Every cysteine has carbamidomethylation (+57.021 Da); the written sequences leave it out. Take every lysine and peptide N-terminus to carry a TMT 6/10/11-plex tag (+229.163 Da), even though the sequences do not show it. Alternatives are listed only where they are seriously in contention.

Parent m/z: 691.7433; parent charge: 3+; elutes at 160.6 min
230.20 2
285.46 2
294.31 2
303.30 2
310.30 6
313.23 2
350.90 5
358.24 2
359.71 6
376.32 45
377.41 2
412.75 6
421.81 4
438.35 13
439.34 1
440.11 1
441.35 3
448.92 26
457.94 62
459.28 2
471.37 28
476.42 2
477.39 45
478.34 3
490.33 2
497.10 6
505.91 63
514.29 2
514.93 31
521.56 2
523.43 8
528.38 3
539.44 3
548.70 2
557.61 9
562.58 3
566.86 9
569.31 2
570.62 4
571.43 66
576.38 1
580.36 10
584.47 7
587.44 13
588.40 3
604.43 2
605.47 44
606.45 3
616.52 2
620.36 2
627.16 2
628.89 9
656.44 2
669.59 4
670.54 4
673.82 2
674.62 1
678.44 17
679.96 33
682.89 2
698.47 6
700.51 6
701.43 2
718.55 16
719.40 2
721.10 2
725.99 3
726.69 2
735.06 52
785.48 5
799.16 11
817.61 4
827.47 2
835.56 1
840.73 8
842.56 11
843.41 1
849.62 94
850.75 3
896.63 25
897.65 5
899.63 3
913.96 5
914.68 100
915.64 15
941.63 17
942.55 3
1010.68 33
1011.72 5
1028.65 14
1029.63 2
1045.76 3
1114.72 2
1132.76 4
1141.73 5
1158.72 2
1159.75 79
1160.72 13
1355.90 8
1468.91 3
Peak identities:
y1 +K	376.32
y2 +T	477.39
y3 +Q	605.47
y4 +I	718.55
y5 +V	817.61
y6 +P	914.68
y6++	457.94
y7 +M	1045.76
y7++	523.43
y8 +S	1132.76
y8++	566.86
b3 +QLL	584.47
b4 +N	698.47
b5 +S	785.48
b6 +G	842.56
b7 +V	941.63
b8 +S	1028.65
b8++	514.93
b9 +M	1159.75
b9++	580.36
b10++ +P	628.89
b11 +V	1355.90
b11++	678.44
b12 +I	1468.91
b12++	735.06
b13++ +Q	799.16
b14++ +T	849.62
y2-H2O	459.28
y3-H2O	587.44
y4-H2O	700.51
y6-H2O	896.63
b8-H2O	1010.68
b8-H2O++	505.91
b9-H2O	1141.73
b9-H2O++	571.43
b11-H2O++	669.59
b12-H2O++	725.99
b14-H2O++	840.73
b2 or b7++	471.37
y1 isotope	377.41
y2 isotope	478.34
y3 isotope	606.45
y4-H2O isotope	701.43
y4 isotope	719.40
b6 isotope	843.41
y6 isotope	915.64
b7 isotope	942.55
b8-H2O isotope	1011.72
b8 isotope	1029.63
b9 isotope	1160.72
Peptide: QLLNSGVSMPVIQTK
ID confidence: firm
Could also be: none in contention
Modified residues: only the fixed ones
Elemental formula: C86[13C]8H163N21[15N]2O26S
Theoretical neutral mass: 2072.2069 Da
Precursor error: +0.5 ppm
Matched intensity: 83%
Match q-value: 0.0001
Observed mass: 2072.208 Da

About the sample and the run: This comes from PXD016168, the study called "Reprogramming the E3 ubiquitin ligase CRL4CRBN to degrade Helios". The sample was taken from Homo sapiens. The sample: run type: fraction series; strain: Jurkat; material: cells; health: T-cell acute lymphoblastic leukemia cell line; time: 4 hours; tmt channels: vehicle (DMSO) x3, ALV1 1 µM, ALV2 1 µM; fraction: 21. Protease for the digest: trypsin. Data were collected with CID fragmentation on Orbitrap Fusion Lumos. Low-resolution MS/MS; allow 0.5 m/z on fragment masses.